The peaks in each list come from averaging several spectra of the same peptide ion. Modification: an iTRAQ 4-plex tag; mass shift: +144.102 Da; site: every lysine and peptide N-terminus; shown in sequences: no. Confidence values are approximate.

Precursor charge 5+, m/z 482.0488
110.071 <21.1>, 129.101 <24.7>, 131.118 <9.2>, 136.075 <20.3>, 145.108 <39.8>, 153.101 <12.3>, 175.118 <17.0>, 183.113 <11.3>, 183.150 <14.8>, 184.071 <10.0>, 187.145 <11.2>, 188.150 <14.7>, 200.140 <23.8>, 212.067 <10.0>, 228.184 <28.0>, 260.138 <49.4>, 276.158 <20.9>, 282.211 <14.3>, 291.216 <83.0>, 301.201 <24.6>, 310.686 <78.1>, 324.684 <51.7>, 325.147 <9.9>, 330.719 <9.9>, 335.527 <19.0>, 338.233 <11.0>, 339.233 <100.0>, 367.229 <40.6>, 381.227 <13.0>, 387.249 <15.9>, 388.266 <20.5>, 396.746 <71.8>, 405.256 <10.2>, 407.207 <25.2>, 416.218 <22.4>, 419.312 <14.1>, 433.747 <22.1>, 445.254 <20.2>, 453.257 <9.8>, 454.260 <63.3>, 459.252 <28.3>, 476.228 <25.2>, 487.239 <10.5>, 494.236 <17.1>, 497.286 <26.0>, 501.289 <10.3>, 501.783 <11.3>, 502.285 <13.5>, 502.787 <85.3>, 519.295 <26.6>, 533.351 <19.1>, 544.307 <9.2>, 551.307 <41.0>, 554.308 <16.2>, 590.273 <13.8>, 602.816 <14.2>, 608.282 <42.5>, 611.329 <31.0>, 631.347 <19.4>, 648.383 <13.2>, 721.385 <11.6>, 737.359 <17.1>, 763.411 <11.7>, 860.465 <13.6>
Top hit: DFSNLKNNT(+79.97)PDDNKK
Certainty: 0.99
Modified residues: phosphorylation on T9
Chemical formula: C89[13C]12H165N26[15N]4O35P
Monoisotopic mass: 2405.2075 Da
Intensity explained: 50%
Backbone bonds with an ion: 13 of 14
Order not fixed by the main ion series: L5-K6
Fragment assignments:
  145.108 whole tag
  260.138 b1+
  282.211 y2++
  291.216 y1+
  330.719 y3-NH3++
  335.527 y6+++
  339.233 y3++
  387.249 internal-KN
  396.746 y4++
  407.207 b2+
  445.254 y5-H2O++
  454.260 y5++
  476.228 b3-H2O+
  494.236 b3+
  497.286 b6++
  501.289 internal-KNN
  502.787 y6++
  544.307 y7-H3PO4++
  554.308 b7++
  590.273 b4-H2O+
  602.816 b8-NH3++
  608.282 b4+
  611.329 b8++

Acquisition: Organism: Plasmodium falciparum. These are HCD spectra.